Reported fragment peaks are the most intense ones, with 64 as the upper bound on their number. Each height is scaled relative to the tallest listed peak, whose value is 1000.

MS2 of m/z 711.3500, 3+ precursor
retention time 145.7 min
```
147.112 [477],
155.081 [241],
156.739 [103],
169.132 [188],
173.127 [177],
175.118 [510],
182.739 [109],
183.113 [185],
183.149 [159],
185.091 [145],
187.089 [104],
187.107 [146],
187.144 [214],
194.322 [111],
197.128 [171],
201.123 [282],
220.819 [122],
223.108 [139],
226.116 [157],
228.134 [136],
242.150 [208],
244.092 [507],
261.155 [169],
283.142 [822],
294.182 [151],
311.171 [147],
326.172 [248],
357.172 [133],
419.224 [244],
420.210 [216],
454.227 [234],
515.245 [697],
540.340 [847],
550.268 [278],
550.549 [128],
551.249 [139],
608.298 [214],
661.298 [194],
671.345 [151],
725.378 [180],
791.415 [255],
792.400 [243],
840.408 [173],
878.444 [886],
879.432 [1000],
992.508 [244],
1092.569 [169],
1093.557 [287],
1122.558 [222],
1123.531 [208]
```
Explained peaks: 147.112 is y1+ +K, 261.155 is y2+ +N, 419.224 is y4+ +GT, 550.268 is y5+ +M, 792.400 is y7+ +LQ(+0.98), 879.432 is y8+ +S, 992.508 is y9+ +I, 1093.557 is y10+ +T, 515.245 is b5+, 725.378 is b7+ +PL, 840.408 is b8+ +D, 661.298 is y6-H2O+, 1122.558 is b11-H2O+, 1123.531 is b11-NH3+, 326.172 is internal PLD, 454.227 is internal DQPL
Interpretation: LGTDQPLDQATISLQ(+0.98)MGTNK
Confidence: 0.55
Not ruled out: LGTDQPLDQATISLQMGTN(+0.98)K, probability 0.20; LGTDQPLDQ(+0.98)ATISLQMGTNK, probability 0.05
Protein: Calponin-1 (CNN1, P51911)
Location: 193-212
Measured neutral mass: 2131.028 Da

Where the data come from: Derived from Homo sapiens. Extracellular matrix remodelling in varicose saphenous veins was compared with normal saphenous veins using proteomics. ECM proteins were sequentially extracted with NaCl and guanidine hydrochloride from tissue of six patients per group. Sample conditions: material: saphenous vein tissue; clinical group: normal saphenous vein; extract: 4 M guanidine hydrochloride extract. The digestion used trypsin. Method used for fragmentation: HCD.